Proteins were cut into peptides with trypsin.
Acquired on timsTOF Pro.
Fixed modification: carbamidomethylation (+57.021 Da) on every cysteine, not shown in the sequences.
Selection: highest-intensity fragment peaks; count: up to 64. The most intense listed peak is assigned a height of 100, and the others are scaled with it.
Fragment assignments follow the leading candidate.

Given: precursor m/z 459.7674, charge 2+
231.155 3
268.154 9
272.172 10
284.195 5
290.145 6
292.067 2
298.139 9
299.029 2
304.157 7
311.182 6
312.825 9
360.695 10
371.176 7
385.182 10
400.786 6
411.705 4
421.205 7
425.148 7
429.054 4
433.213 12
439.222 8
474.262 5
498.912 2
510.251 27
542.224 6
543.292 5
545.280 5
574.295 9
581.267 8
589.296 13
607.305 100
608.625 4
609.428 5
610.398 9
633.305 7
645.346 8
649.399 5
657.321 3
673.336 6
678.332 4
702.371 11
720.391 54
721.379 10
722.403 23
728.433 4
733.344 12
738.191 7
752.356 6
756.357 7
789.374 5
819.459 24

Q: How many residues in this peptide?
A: Peptide length = 8 residues.

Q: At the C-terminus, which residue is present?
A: K, lysine.

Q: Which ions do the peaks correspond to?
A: {"y3 +EYK": 439.222, "y4 +A": 510.251, "y5 +P": 607.305, "y5++": 304.157, "y6 +I": 720.391, "y6++": 360.695, "y7 +V": 819.459, "y3-H2O": 421.205, "y5-H2O": 589.296, "y6-H2O": 702.371, "int PAE": 298.139}

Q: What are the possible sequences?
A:
#1 VVIPAEYK - 0.99

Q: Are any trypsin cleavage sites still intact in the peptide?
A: No missed cleavages.

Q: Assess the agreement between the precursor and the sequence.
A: theoretical_mz=459.7684; error=-2.1 ppm.